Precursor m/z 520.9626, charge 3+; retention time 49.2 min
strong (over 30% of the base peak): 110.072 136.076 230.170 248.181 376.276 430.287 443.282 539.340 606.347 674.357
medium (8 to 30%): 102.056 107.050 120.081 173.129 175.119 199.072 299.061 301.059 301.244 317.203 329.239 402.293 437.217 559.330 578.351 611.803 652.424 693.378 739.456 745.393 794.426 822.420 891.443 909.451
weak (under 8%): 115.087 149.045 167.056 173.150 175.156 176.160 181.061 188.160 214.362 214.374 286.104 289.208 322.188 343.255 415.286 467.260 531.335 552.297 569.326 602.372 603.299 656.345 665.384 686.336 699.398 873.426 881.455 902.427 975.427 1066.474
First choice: [TMT6plex]-VNYSESLYK[TMT6plex] (0.99)
Mods: a TMT 6/10/11-plex tag on the N-terminus and a TMT 6/10/11-plex tag on K9; Elemental formula: C66[13C]8H115N13[15N]2O21; Calculated monoisotopic mass: 1559.8601 Da; Intensity explained: 54%; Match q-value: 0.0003; Neutral mass: 1559.866 Da; Residues the ladder does not order: none
Fragment ions: 376.276: y1, 539.340: y2, 652.424: y3, 739.456: y4, 329.239: b1, 443.282: b2, 606.347: b3, 693.378: b4, 822.420: b5, 909.451: b6, 891.443: b6-H2O, 301.244: a1, 415.286: a2, 578.351: a3, 665.384: a4, 794.426: a5, 881.455: a6, 102.056: imm E, 136.076: imm Y, 230.170: intact tag

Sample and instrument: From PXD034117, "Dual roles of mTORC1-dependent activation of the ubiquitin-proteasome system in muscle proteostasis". The sample under study is from Mus musculus. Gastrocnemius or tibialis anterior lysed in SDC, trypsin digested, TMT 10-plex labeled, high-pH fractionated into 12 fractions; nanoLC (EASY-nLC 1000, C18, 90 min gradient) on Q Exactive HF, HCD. Digest: trypsin. Spectra were acquired on Q Exactive HF.